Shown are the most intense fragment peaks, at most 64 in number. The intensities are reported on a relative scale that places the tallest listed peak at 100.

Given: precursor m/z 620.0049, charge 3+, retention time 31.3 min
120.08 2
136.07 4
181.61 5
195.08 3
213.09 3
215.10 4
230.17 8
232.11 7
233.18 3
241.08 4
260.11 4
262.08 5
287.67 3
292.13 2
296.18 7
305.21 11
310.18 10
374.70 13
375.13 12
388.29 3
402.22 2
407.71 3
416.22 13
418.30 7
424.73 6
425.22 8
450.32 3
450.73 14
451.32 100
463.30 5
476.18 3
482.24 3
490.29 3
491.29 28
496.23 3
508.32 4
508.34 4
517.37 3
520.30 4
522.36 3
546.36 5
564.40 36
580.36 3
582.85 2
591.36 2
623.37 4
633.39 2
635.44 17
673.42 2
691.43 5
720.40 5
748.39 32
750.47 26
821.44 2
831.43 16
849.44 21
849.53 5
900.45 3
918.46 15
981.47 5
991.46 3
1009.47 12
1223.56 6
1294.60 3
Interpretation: [TMTpro]-WQETC[Carbamidomethyl]VDAIK[TMTpro]
P(correct): 0.99
Modified residues: a TMTpro tag on the N-terminus, carbamidomethylation on C5 and a TMTpro tag on K10
Formula: C70[13C]14H134N16[15N]4O24S
Precursor mass error: -1.2 ppm
Intensity explained: 66%
Cleavages seen: 8 of 9
Protein: BAR/IMD domain-containing adapter protein 2-like 1 (BAIAP2L1, Q9UHR4)
Position in protein: 225-234
Precursor neutral mass: 1856.993 Da
Stretches of unproven order: Q2-E3
Peak annotations: {"451.32": "y1", "564.40": "y2", "748.39": "b3", "491.29": "b1", "750.47": "y4", "849.44": "b4", "635.44": "y3", "831.43": "b4-H2O", "1009.47": "b5", "375.13": "internal-C[Carbamidomethyl]VD", "305.21": "intact tag", "232.11": "internal-C[Carbamidomethyl]V-CO", "1223.56": "b7", "849.53": "y5", "463.30": "a1", "720.40": "a3", "981.47": "a5", "262.08": "internal-TC[Carbamidomethyl]", "215.10": "internal-VD", "260.11": "internal-C[Carbamidomethyl]V", "1294.60": "b8", "991.46": "b5-H2O", "476.18": "internal-TC[Carbamidomethyl]VD", "591.36": "a2", "821.44": "a4"}

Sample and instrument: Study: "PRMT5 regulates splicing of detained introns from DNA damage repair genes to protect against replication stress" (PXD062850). Biological source: Homo sapiens. The study asks why Merkel cell carcinoma cells are sensitive to PRMT5 inhibition. Cells were treated with a PRMT5 inhibitor for 4, 8 or 12 days and profiled by multiplexed TMT proteomics, alongside CRISPR screening and transcriptome analysis of detained intron splicing. Sample conditions: material: Merkel cell carcinoma cells. Digest: trypsin. For these measurements the instrument was Orbitrap Eclipse and fragmentation was done by HCD.